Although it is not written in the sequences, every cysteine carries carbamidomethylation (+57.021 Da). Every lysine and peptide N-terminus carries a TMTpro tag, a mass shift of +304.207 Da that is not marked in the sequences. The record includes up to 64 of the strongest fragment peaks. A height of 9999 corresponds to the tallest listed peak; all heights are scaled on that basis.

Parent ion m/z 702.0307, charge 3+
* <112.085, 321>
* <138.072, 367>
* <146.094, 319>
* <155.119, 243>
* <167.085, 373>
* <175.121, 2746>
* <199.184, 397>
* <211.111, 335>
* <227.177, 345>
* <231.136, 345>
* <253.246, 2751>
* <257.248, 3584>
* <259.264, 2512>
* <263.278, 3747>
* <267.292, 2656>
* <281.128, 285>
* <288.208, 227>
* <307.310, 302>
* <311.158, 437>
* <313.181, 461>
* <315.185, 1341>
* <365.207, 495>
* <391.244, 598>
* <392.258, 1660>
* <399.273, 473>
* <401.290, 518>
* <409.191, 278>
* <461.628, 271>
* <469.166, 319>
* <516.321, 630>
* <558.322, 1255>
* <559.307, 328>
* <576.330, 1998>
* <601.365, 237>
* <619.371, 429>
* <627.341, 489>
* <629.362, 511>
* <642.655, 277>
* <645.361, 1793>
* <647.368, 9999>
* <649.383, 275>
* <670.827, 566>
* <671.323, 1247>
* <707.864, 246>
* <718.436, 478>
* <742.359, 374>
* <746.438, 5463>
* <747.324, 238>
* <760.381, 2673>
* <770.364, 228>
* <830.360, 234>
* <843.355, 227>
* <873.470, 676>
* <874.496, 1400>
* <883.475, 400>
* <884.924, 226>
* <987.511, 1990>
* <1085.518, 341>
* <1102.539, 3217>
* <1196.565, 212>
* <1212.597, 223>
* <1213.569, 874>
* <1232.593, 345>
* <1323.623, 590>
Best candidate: SPSAVQQDNLDEDLIR, probability 0.99
Modifications: only the fixed ones
Precursor error: -3.1 ppm
Intensity explained: 58%
Order not shown by the fragments: S1-S3
Annotation: y1 (175.12) | y2 (288.21) | y3 (401.29) | y4 (516.32) | y5 (645.36) | y6 (760.38) | y7 (873.47) | y8 (987.51) | y9 (1102.54) | b3 (576.33) | b4 (647.37) | b5 (746.44) | b6 (874.50) | y5-H2O (627.34) | y6-H2O (742.36) | y9-NH3 (1085.52) | y10-H2O (1212.60) | y10-NH3 (1213.57) | y11-H2O++ (670.83) | y11-NH3++ (671.32) | b3-H2O (558.32) | b4-H2O (629.36) | a4 (619.37) | LI internal (227.18)

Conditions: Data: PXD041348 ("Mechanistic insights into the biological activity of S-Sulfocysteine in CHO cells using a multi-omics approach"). Sample: Cricetulus griseus. Digestion enzyme: trypsin. Acquisition instrument: timsTOF Pro.